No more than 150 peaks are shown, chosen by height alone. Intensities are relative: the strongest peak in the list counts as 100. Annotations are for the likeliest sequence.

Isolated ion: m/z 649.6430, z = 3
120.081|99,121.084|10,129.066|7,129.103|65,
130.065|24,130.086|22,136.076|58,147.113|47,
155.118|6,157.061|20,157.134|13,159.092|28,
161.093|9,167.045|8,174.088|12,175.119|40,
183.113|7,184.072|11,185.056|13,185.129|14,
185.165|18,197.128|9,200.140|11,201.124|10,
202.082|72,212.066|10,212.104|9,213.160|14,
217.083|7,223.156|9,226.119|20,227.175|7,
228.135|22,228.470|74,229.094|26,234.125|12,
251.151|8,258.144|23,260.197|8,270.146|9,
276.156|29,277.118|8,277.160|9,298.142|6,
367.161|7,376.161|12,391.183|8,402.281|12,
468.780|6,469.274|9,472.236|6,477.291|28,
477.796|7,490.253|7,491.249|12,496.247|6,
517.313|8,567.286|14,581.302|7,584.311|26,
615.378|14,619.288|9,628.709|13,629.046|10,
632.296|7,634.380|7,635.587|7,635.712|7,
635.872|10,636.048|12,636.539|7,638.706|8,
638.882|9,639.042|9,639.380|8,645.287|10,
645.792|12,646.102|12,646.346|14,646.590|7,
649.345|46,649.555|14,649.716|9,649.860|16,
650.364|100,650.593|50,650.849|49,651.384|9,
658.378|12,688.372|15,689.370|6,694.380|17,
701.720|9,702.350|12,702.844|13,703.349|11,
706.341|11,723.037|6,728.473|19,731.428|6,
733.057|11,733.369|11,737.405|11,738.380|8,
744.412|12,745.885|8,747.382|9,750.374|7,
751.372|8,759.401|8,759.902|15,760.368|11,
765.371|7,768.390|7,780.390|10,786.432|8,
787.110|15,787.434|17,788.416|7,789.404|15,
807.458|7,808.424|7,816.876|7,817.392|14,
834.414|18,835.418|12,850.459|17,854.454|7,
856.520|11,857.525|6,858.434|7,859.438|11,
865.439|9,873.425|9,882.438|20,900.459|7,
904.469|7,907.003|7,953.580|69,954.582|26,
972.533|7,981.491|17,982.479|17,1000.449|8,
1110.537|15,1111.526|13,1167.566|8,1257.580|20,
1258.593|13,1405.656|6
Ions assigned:
147.11 y_1 +K
276.16 y_2 +E
391.18 y_3 +D
490.25 y_4 +V
619.29 y_5 +E
747.38 y_6 +K
834.41 y_7 +S
981.49 y_8 +F
491.25 y_8++
1110.54 y_9 +E
702.84 y_11++ +FF
816.88 y_13++ +NN
873.43 y_14++ +I
202.08 b_2 +SN
129.10 y_1-H2O
130.09 y_1-NH3
258.14 y_2-H2O
472.24 y_4-H2O
817.39 y_7-NH3
184.07 b_2-H2O
185.06 b_2-NH3
298.14 b_3-NH3
174.09 a_2
376.16 int NNF
120.08 Imm-F
121.08 Imm-F M+1
277.16 y_2 M+1
703.35 y_11++ M+1
835.42 y_7 M+1
Ranked matches: {"SNINNFFEFSKEVDEK": "very high"}
Mods: none
Mass error: +0.7 ppm
Cleavages seen: 12 of 15
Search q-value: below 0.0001
Protein match: Nesprin-2 (SYNE2, Q8WXH0)
Order taken from the database: S1-N2

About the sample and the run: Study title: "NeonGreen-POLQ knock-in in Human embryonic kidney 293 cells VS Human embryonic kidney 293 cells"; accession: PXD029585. The sample is from Homo sapiens. Recorded for this sample: strain: HEK-293T; material: nuclear extract; extract: mNeonGreen-Trap immunoprecipitation. Cleaved with trypsin. Instrument and fragmentation method: Orbitrap Exploris 480, HCD.